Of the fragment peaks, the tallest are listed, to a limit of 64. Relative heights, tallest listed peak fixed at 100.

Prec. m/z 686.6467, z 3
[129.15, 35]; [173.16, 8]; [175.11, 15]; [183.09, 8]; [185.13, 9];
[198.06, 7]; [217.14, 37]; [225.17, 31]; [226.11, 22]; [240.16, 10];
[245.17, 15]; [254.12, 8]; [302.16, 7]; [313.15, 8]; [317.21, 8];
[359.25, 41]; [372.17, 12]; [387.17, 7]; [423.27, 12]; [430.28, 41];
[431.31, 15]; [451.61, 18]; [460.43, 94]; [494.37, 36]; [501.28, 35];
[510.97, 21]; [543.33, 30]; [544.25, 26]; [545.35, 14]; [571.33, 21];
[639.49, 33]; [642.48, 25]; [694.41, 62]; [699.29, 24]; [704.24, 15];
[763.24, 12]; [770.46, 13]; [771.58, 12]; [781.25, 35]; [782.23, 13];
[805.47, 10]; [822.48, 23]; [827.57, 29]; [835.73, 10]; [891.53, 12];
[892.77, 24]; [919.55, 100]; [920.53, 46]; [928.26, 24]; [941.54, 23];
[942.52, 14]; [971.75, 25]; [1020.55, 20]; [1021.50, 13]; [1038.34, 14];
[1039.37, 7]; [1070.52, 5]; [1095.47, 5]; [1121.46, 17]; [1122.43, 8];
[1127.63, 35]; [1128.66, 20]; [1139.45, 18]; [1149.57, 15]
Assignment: SHFEC[Trioxidation]EKETPQSLAFTR
Confidence: 0.85
Competing matches: none close
Chemical formula: C87H132N24O32S
Calculated monoisotopic mass: 2056.9160 Da
Taxon: Mus musculus
Precursor neutral mass: 2056.918 Da
Order taken from the database: S1-H2, S12-L13, F15-T16
Assigned peaks: y1 (175.11), y3 (423.27), y4 (494.37), y6 (694.41), y7 (822.48), y8 (919.55), y8++ (460.43), y9 (1020.55), y10 (1149.57), y11++ (639.49), y12++ (704.24), b2 (225.17), b3 (372.17), b4 (501.28), b6 (781.25), b8 (1038.34), b9 (1139.45), y7-NH3 (805.47), y13-H2O++ (770.46), b6-H2O (763.24), b9-H2O (1121.46), y9++ or b8-H2O++ (510.97), b6 isotope (782.23), y8 isotope (920.53), y9 isotope (1021.50), b8 isotope (1039.37), b9-H2O isotope (1122.43)

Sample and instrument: Sampled organism(s): Mus musculus. enzyme=trypsin. Mass spectrometer Orbitrap Fusion, fragmentation HCD. Fragments were measured at unit resolution, so match them within 0.5 m/z.